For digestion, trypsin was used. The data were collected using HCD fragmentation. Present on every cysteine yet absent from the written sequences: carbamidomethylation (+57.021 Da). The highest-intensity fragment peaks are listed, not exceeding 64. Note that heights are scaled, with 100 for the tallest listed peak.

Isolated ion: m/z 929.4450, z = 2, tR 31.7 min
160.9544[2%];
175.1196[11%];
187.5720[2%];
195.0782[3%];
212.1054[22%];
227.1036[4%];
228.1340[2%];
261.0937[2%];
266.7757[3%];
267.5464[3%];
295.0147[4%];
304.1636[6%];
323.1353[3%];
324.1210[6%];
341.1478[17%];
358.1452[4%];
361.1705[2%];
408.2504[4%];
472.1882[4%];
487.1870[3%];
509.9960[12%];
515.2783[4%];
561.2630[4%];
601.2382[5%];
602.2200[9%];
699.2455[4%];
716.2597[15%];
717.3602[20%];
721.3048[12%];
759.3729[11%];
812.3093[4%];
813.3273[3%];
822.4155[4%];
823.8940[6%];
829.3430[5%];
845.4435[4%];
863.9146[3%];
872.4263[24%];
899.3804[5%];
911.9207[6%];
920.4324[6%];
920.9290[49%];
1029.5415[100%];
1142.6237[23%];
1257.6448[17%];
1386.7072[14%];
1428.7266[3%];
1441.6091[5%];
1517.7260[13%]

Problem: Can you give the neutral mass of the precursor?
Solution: The m/z less the proton mass (1.00728), all multiplied by 2, is 1856.875 Da.

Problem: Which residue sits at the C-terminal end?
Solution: Arginine (R).

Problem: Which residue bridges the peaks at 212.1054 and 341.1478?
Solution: The residue mass of glutamate (E) is 129.0426, which matches the gap of 129.0424.

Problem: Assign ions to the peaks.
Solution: 175.1196 y1 | 304.1636 y2 | 561.2630 y4 | 717.3602 y6 | 845.4435 y7 | 1029.5415 y9 | 515.2783 y9++ | 1142.6237 y10 | 1257.6448 y11 | 1386.7072 y12 | 1517.7260 y13 | 759.3729 y13++ | 823.8940 y14++ | 872.4263 y15++ | 212.1054 b2 | 341.1478 b3 | 472.1882 b4 | 601.2382 b5 | 716.2597 b6 | 829.3430 b7 | 863.9146 y15-NH3++ | 195.0782 b2-NH3 | 323.1353 b3-H2O | 324.1210 b3-NH3 | 699.2455 b6-NH3 | 812.3093 b7-NH3 | 920.4324 p-H2O++ | 920.9290 p-NH3++ | 227.1036 int. PE | 228.1340 int. VQ | 261.0937 int. EM | 358.1452 int. PEM | 487.1870 int. PEME | 602.2200 int. PEMED

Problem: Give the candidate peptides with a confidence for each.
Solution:
1. NPEMEDLPSKGVQEER - 0.99

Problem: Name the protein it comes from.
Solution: Nuclear valosin-containing protein-like (NVL, O15381), residues 500 to 515.

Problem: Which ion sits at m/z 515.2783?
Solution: The peak at m/z 515.2783 belongs to y9++, i.e. the last 9 residues (PSKGVQEER), charge 2+.